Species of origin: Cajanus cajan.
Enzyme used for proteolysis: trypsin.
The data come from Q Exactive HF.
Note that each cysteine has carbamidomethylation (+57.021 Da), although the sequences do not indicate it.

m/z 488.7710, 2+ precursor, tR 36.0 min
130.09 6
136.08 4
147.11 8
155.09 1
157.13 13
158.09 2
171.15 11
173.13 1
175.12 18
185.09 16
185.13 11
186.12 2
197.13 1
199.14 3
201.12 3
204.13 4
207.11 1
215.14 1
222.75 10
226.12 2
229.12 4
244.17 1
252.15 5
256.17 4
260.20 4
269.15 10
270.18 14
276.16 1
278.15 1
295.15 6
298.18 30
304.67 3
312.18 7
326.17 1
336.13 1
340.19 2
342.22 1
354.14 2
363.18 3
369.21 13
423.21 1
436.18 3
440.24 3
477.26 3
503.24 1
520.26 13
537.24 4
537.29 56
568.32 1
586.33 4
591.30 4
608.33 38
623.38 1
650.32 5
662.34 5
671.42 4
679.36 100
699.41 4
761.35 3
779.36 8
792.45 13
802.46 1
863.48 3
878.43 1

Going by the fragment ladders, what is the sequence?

Neutral precursor mass: 975.527 Da, from m/z 488.7710 at charge 2+.

y ladder from the C-terminus, baseline water + proton = 19.018:
y1 175.12: +156.10 = R
y2 312.18: +137.06 = H
y3 440.24: +128.06 = Q
y4 537.29: +97.05 = P
y5 608.33: +71.04 = A
y6 679.36: +71.03 = A
y7 792.45: +113.09 = L/I
y8 863.48: +71.03 = A
From the final y ion to the full peptide (MH+): 113.05 = A with the terminal +42.01

Start at 1.007 (a proton) and follow the b series from the N-terminus:
b2 185.09: +184.08 = tentatively P + S, order unknown
b3 298.18: +113.09 = L/I
b4 369.21: +71.03 = A

(+42.01)-AAIAAPQHR is the matched peptide, and its calculated mass is 975.525 Da. The ladders do not distinguish L from I.

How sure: 99%
Assigned peaks: 157.13: internal AI-CO; 158.09: y1-NH3; 175.12: y1; 185.09: b2; 185.13: internal AI; 226.12: internal PQ; 256.17: internal AIA; 269.15: y4^2; 270.18: a3; 295.15: y2-NH3; 298.18: b3; 304.67: y5^2; 312.18: y2; 340.19: y6^2; 363.18: internal PQH; 369.21: b4; 423.21: y3-NH3; 440.24: y3; 520.26: y4-NH3; 537.29: y4; 591.30: y5-NH3; 608.33: y5; 662.34: y6-NH3; 679.36: y6; 792.45: y7; 863.48: y8